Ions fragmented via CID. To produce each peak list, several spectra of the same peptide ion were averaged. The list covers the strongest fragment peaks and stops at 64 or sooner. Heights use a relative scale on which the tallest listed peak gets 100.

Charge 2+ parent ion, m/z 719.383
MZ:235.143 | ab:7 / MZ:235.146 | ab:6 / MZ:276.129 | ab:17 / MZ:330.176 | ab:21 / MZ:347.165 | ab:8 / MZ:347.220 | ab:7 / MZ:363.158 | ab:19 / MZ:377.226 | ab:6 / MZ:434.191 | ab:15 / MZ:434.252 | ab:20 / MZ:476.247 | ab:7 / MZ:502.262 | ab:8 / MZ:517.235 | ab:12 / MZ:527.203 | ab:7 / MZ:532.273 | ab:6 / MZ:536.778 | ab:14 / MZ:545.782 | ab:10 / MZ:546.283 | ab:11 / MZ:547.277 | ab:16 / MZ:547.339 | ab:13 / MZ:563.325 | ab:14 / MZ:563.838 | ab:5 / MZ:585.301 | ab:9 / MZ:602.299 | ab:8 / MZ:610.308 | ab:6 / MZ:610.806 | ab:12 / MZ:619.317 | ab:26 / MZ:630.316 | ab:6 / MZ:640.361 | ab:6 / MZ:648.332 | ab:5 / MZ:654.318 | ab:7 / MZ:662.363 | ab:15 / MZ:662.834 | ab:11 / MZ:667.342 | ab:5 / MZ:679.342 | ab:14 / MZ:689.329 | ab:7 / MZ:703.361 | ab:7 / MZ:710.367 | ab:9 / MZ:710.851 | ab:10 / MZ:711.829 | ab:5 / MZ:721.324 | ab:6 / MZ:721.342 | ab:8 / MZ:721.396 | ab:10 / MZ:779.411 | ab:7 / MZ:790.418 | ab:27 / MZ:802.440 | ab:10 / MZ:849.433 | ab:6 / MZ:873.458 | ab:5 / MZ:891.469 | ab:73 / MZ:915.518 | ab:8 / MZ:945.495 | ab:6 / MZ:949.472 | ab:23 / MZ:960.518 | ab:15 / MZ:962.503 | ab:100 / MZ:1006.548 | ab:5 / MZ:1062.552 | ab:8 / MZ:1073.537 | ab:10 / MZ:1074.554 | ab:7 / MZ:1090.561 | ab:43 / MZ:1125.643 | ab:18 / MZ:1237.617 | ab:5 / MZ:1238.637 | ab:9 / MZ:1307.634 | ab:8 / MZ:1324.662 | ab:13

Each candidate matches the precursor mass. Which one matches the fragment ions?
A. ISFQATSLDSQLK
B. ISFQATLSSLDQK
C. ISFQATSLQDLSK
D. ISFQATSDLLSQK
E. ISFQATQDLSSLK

E, ISFQATQDLSSLK.

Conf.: 0.99
Fragment ions: {"int FQ": 276.129, "b3-H2O": 330.176, "int FQA": 347.165, "y3": 347.220, "int SFQ": 363.158, "int SFQA": 434.191, "y4": 434.252, "b4": 476.247, "y10-H2O(2+)": 536.778, "y10(2+)": 545.782, "y10(2+) 13C": 546.283, "b5": 547.277, "y5": 547.339, "y11-H2O(2+)": 610.308, "y11-NH3(2+)": 610.806, "y11(2+)": 619.317, "b6-H2O": 630.316, "b6": 648.332, "y12-NH3(2+)": 654.318, "y6": 662.363, "y12(2+)": 662.834, "prec-H2O(2+)": 710.367, "prec-NH3(2+)": 710.851, "y7": 790.418, "y8-H2O": 873.458, "y8": 891.469, "y9": 962.503, "y10": 1090.561, "y11": 1237.617, "y12-NH3": 1307.634, "y12": 1324.662}